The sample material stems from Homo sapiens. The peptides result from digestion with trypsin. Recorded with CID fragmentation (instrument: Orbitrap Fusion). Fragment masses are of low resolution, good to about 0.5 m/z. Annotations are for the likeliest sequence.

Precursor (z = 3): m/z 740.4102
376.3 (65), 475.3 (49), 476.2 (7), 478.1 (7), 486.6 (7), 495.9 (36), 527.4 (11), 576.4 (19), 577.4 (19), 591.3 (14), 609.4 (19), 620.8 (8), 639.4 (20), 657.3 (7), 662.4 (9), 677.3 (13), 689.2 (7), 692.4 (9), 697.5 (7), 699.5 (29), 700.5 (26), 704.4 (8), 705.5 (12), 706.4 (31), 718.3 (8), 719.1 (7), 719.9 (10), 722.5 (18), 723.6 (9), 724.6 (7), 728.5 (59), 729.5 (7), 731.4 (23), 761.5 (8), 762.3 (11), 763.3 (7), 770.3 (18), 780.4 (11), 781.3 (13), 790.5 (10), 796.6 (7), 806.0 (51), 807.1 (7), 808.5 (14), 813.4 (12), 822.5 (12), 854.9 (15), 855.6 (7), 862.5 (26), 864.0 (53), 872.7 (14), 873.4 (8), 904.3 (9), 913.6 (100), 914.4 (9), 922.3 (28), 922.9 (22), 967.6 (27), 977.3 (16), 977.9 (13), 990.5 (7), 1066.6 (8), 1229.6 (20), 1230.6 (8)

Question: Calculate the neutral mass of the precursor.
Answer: 2218.209 Da, which is the difference m/z − 1.00728 multiplied by 3.

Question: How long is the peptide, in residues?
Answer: The peptide is 19 residues long.

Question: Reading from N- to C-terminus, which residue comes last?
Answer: Residue: lysine (K).

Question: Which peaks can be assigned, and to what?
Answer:
- y1, 376.3
- y2, 475.3
- y2 13C, 476.2
- y7++, 495.9
- y3, 576.4
- y8++, 577.4
- b6-H2O, 591.3
- b6, 609.4
- y9++, 620.8
- b7-H2O, 662.4
- y4, 677.3
- y11-H2O++, 697.5
- y11++, 706.4
- y12-H2O++, 761.5
- y12++, 770.3
- b8-H2O, 790.5
- y13++, 806.0
- b8, 808.5
- b16-H2O++, 813.4
- b16++, 822.5
- y14++, 862.5
- b17-H2O++, 864.0
- b18-H2O++, 913.6
- b18++, 922.9
- y16++, 967.6
- y7, 990.5
- b11, 1066.6
- b12, 1229.6
- b12 13C, 1230.6

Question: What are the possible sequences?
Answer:
1) VSVPLIAQGNSYPSETTVK[+229.1629]: 99%

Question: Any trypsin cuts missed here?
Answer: Missed cleavages: none.